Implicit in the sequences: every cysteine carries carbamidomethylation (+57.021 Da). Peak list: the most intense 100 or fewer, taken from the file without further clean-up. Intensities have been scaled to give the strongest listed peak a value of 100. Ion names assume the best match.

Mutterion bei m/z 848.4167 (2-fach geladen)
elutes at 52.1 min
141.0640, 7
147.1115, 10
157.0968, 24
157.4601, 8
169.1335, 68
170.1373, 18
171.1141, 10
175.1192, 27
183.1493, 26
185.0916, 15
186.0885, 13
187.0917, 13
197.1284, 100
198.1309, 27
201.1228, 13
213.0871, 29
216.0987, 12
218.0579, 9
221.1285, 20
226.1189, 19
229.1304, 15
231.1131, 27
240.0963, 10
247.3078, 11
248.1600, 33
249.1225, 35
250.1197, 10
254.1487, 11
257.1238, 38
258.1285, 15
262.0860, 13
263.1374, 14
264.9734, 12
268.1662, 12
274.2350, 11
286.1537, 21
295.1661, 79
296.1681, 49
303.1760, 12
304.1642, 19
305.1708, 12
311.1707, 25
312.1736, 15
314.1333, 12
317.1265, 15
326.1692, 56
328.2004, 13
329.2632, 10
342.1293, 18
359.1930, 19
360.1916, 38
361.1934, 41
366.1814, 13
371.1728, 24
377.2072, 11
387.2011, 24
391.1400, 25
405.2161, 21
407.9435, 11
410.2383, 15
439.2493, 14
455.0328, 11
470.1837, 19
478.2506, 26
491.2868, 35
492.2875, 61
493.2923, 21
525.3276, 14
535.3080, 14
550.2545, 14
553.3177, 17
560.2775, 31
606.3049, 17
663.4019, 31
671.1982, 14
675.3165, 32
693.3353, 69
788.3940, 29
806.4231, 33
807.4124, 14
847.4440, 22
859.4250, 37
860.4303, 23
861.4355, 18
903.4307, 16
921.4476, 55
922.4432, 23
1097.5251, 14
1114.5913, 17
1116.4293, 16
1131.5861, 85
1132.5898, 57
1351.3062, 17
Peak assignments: 147.1115 [y1], 157.0968 [b2], 248.1600 [y2], 286.1537 [b3-H2O], 304.1642 [b3], 326.1692 [PID internal], 359.1930 [y3-H2O], 371.1728 [CPI internal], 377.2072 [y3], 387.2011 [b4-H2O], 405.2161 [b4], 478.2506 [y4], 606.3049 [y5], 693.3353 [y6], 806.4231 [y7], 903.4307 [y8-H2O], 921.4476 [y8], 922.4432 [y8 M+1], 1131.5861 [y10], 1132.5898 [y10 M+1]
Sequence: GVFTCPIDISQTETK (confidence 99%)
PTMs: only the fixed ones; Molecular formula: C73H118N18O26S; Calculated mass: 1694.8185 Da; Precursor error: +0.2 ppm; Intensity explained: 29%; Bonds covered: 12 of 14; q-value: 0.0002; Protein match: T-complex protein 1 subunit theta (MMYC01_200270, A0A175WI89); Position in protein: 240-254

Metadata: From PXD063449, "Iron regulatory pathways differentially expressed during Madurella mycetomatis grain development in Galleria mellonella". Source species: Madurella mycetomatis. Proteins were cut into peptides with trypsin. The mass spectrometer used was Q Exactive, with HCD as the fragmentation method.